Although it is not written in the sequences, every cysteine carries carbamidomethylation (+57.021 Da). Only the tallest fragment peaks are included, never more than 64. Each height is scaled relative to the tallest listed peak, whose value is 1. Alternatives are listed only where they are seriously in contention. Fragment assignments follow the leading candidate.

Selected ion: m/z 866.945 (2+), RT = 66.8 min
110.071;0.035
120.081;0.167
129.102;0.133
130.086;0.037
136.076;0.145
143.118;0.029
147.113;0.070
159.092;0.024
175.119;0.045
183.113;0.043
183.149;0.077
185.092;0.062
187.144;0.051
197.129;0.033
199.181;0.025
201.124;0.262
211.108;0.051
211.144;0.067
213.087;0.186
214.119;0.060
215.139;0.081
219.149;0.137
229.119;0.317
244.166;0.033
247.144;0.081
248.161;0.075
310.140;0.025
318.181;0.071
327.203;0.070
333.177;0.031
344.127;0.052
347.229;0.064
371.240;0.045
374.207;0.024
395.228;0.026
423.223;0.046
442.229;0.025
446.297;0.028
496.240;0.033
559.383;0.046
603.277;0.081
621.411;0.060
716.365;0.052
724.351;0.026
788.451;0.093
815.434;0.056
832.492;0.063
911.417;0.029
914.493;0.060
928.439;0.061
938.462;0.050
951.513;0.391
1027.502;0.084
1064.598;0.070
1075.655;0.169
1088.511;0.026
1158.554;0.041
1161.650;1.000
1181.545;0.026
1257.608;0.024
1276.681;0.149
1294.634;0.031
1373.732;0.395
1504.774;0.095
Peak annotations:
147.113  y1
248.161  y2
347.229  y3
446.297  y4
559.383  y5
788.451  y7
951.513  y8
1064.598  y9
1161.650  y10
1276.681  y11
1373.732  y12
1504.774  y13
229.119  b2
129.102  y1-H2O
130.086  y1-NH3
211.108  b2-H2O
201.124  a2
183.149  int. PI-CO
185.092  int. PD-CO
211.144  int. PI
213.087  int. PD
310.140  int. PDP
344.127  int. MPD
374.207  int. PIY
423.223  int. PDPI
442.229  int. NDLV
603.277  int. PIYND
716.365  int. PIYNDL
136.076  imm. Y
Peptide matches: {"EVMPDPIYNDLVVTK": "99%"}
Modifications: none
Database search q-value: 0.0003
Residues whose order the peaks leave open: E1-V2, N9-D10

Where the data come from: The peptides come from proteins digested with trypsin. Tandem mass spectra were obtained on Orbitrap Exploris 480.